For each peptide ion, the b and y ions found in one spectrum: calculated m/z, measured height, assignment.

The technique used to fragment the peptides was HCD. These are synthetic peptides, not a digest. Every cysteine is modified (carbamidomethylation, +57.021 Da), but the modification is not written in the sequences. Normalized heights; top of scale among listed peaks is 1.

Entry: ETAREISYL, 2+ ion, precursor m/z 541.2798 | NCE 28
132.10 0.54 "y1"
231.10 0.02 "b2"
295.17 0.54 "y2"
350.68 0.01 "b6^2+"
382.20 0.06 "y3"
394.20 0.03 "b7^2+"
458.24 0.04 "b4"
475.73 0.02 "b8^2+"
587.28 0.07 "b5"
700.36 0.34 "b6"
780.43 0.03 "y6"
787.39 1.00 "b7"
851.46 0.16 "y7"
950.46 0.78 "b8"
952.51 0.03 "y8"

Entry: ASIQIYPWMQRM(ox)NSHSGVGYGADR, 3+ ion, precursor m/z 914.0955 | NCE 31
159.08 0.08 "b2"
175.12 0.67 "y1"
181.10 0.03 "y3^2+"
272.16 0.09 "b3"
400.22 0.52 "b4"
418.20 0.05 "y4"
509.74 0.03 "y10^2+"
513.30 0.19 "b5"
638.29 0.12 "y6"
761.84 0.05 "y14^2+"
794.38 0.19 "y8"
825.87 0.03 "y15^2+"
881.41 0.31 "y9"
891.39 0.12 "y16^2+"
973.95 0.05 "b16^2+"
984.43 0.14 "y17^2+"
1018.47 0.08 "y10"
1032.96 1.00 "y18^2+"
1105.50 0.11 "y11"
1114.49 0.53 "y19^2+"
1171.03 0.22 "y20^2+"
1219.55 0.05 "y12"
1235.06 0.12 "y21^2+"

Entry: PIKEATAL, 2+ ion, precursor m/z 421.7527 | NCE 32
132.10 1.00 "y1"
203.14 0.44 "y2"
211.14 0.21 "b2"
270.16 0.06 "b5^2+"
320.69 0.10 "b6^2+"
339.24 0.14 "b3"
356.21 0.12 "b7^2+"
468.28 0.21 "b4"
539.32 0.19 "b5"
632.36 0.41 "y6"
640.37 0.17 "b6"
711.40 0.24 "b7"
745.45 0.20 "y7"

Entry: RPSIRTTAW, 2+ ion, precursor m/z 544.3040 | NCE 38
205.10 0.52 "y1"
254.16 0.06 "b2"
276.13 0.21 "y2"
305.69 0.12 "b5^2+"
341.19 0.03 "b3"
356.22 0.02 "b6^2+"
406.74 0.10 "b7^2+"
442.26 0.20 "b8^2+"
454.28 0.11 "b4"
466.25 0.11 "y8^2+"
634.33 0.05 "y5"
747.41 0.05 "y6"
834.45 0.21 "y7"
931.50 1.00 "y8"

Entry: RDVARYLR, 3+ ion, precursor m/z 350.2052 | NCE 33
175.12 0.94 "y1"
272.14 1.00 "b2"
288.20 0.45 "y2"
299.67 0.73 "b5^2+"
304.19 0.02 "y4^2+"
339.71 0.15 "y5^2+"
371.20 0.56 "b3"
381.21 0.15 "b6^2+"
389.24 0.96 "y6^2+"
437.75 0.11 "b7^2+"
442.24 0.43 "b4"
446.75 0.82 "y7^2+"
451.27 0.71 "y3"

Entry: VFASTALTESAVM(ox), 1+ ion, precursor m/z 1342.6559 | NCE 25
166.05 0.16 "y1"
265.12 0.36 "y2"
318.18 0.07 "b3"
336.16 0.11 "y3"
423.19 0.30 "y4"
506.26 0.11 "b5"
552.23 0.25 "y5"
577.30 0.92 "b6"
653.28 0.93 "y6"
690.38 0.92 "b7"
766.37 0.57 "y7"
791.43 0.49 "b8"
837.40 0.16 "y8"
920.47 1.00 "b9"
938.45 0.10 "y9"
1007.50 0.64 "b10"
1025.48 0.11 "y10"
1078.54 0.74 "b11"
1177.61 0.67 "b12"

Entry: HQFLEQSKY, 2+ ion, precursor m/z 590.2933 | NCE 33
182.08 0.08 "y1"
263.64 0.02 "b4^2+"
266.12 1.00 "b2"
310.18 0.37 "y2"
328.16 0.05 "b5^2+"
397.21 0.23 "y3"
413.19 0.41 "b3"
435.71 0.02 "b7^2+"
499.76 0.03 "b8^2+"
525.27 0.11 "y4"
526.28 0.42 "b4"
654.31 0.13 "y5"
655.32 0.59 "b5"
767.39 0.11 "y6"
783.38 0.37 "b6"
870.41 0.29 "b7"
914.46 0.33 "y7"
998.51 0.03 "b8"
1042.52 0.14 "y8"

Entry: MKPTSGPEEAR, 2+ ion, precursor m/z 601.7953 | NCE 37
175.12 0.12 "y1"
246.16 0.14 "y2"
260.14 0.07 "b2"
375.20 0.04 "y3"
472.23 0.19 "y9^2+"
536.28 0.03 "y10^2+"
601.29 0.19 "y5"
602.30 0.07 "b6"
658.32 0.13 "y6"
745.35 0.35 "y7"
828.39 0.04 "b8"
846.40 0.33 "y8"
943.45 1.00 "y9"

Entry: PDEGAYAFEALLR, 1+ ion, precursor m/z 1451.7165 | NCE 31
175.12 0.78 "y1"
288.20 0.13 "y2"
342.13 0.17 "b3"
470.19 0.21 "b5"
472.32 1.00 "y4"
633.25 0.20 "b6"
704.29 0.28 "b7"
851.36 0.15 "b8"
980.40 0.14 "b9"
1110.59 0.32 "y10"
1239.64 0.75 "y11"

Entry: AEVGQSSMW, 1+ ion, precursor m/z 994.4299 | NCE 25
201.09 0.33 "b2"
205.10 0.18 "y1"
300.16 0.44 "b3"
336.14 0.29 "y2"
357.18 0.22 "b4"
423.17 0.08 "y3"
485.24 0.98 "b5"
510.20 0.29 "y4"
572.27 1.00 "b6"
638.26 0.27 "y5"
659.30 0.72 "b7"
695.28 0.54 "y6"
790.34 0.78 "b8"
794.35 0.79 "y7"
923.39 0.03 "y8"

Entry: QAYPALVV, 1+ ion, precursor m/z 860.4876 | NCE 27
200.10 0.07 "b2"
330.24 0.03 "y3"
363.17 0.31 "b3"
460.22 0.03 "b4"
498.33 1.00 "y5"
531.26 0.13 "b5"
644.34 0.42 "b6"
661.39 0.26 "y6"
743.41 0.40 "b7"